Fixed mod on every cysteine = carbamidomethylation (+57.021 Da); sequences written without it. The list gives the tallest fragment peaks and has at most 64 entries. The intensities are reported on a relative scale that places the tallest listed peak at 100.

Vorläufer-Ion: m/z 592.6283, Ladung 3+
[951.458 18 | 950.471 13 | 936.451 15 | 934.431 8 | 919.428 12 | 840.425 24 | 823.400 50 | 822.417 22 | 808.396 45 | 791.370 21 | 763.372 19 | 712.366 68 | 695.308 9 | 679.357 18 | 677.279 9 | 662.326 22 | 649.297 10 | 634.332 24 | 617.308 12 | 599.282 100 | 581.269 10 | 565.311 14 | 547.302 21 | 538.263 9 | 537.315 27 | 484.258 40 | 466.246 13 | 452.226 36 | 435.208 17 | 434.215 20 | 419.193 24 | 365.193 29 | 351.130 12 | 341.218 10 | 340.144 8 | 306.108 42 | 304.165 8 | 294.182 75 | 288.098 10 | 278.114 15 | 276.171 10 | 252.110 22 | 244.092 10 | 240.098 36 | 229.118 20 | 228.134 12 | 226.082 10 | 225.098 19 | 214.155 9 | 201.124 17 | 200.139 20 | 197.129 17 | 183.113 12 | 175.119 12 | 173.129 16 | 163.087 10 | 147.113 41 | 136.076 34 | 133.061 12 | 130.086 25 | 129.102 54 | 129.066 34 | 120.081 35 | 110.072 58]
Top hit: LNHSLNEQQIDW(kyn)FK
Match probability: 0.90
Precursor error: -0.4 ppm
Intensity explained: 78%
Protein match: Aconitate hydratase, mitochondrial (LOC118264042, A0A9R0CX38)
Residues whose order the peaks leave open: L1-N2
Fragment annotation:
[951.458 18 <y7-NH3> | 950.471 13 <y7-H2O> | 936.451 15 <b8> | 934.431 8 <none> | 919.428 12 <b8-NH3> | 840.425 24 <y6> | 823.400 50 <y6-NH3> | 822.417 22 <y6-H2O> | 808.396 45 <b7> | 791.370 21 <b7-NH3> | 763.372 19 <none> | 712.366 68 <y5> | 695.308 9 <none> | 679.357 18 <b6> | 677.279 9 <none> | 662.326 22 <b6-NH3> | 649.297 10 <none> | 634.332 24 <none> | 617.308 12 <none> | 599.282 100 <y4> | 581.269 10 <y4-H2O> | 565.311 14 <b5> | 547.302 21 <b5-H2O> | 538.263 9 <none> | 537.315 27 <a5> | 484.258 40 <y3> | 466.246 13 <y3-H2O> | 452.226 36 <b4> | 435.208 17 <none> | 434.215 20 <b4-H2O> | 419.193 24 <internal IDW(kyn)> | 365.193 29 <b3> | 351.130 12 <none> | 341.218 10 <none> | 340.144 8 <none> | 306.108 42 <internal DW(kyn)> | 304.165 8 <none> | 294.182 75 <y2> | 288.098 10 <none> | 278.114 15 <internal DW(kyn)-CO> | 276.171 10 <y2-H2O> | 252.110 22 <internal NH> | 244.092 10 <internal NE> | 240.098 36 <none> | 229.118 20 <internal ID> | 228.134 12 <b2> | 226.082 10 <internal NE-H2O> | 225.098 19 <internal HS> | 214.155 9 <none> | 201.124 17 <internal SL> | 200.139 20 <a2> | 197.129 17 <none> | 183.113 12 <internal SL-H2O> | 175.119 12 <none> | 173.129 16 <internal SL-CO> | 163.087 10 <none> | 147.113 41 <y1> | 136.076 34 <none> | 133.061 12 <none> | 130.086 25 <y1-NH3> | 129.102 54 <y1-H2O> | 129.066 34 <none> | 120.081 35 <immonium F> | 110.072 58 <immonium H>]

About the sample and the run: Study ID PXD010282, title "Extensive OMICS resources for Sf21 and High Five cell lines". Species in the dataset: Spodoptera frugiperda and Trichoplusia ni. The peptides result from digestion with trypsin. Charge deconvolution was applied to those fragments whose charge was readable.